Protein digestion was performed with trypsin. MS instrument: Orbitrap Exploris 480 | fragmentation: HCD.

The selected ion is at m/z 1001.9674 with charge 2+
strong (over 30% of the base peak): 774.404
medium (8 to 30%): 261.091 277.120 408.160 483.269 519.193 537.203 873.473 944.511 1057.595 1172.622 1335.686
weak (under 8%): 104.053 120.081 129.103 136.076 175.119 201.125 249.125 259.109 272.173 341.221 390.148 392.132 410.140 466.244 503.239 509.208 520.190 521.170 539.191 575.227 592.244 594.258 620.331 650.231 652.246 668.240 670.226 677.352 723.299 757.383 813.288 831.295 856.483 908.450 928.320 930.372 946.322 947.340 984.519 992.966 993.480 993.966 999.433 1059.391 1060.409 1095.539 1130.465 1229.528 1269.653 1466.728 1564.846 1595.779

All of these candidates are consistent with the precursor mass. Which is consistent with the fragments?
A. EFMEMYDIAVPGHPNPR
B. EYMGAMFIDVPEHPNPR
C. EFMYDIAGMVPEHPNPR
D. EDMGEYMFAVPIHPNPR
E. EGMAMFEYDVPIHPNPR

Answer: A, EFMEMYDIAVPGHPNPR. b and y ions matched: 19 for A, 4 for B, 7 for C, 4 for D and 5 for E.

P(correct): 99%
Assignments:
104.053 immonium M
120.081 immonium F
136.076 immonium Y
175.119 y1
249.125 a2
259.109 b2-H2O
261.091 int ME
272.173 y2
277.120 b2
390.148 b3-H2O
392.132 int MEM
408.160 b3
410.140 int MYD
466.244 y4-NH3
483.269 y4
503.239 int PGHPN
509.208 a4
519.193 b4-H2O
537.203 b4
620.331 y5
650.231 b5-H2O
668.240 b5
677.352 y6
757.383 y7-NH3
774.404 y7
873.473 y8
928.320 b7-H2O
944.511 y9
992.966 precursor-H2O^2
1057.595 y10
1130.465 b9
1172.622 y11
1229.528 b10
1335.686 y12
1466.728 y13
1595.779 y14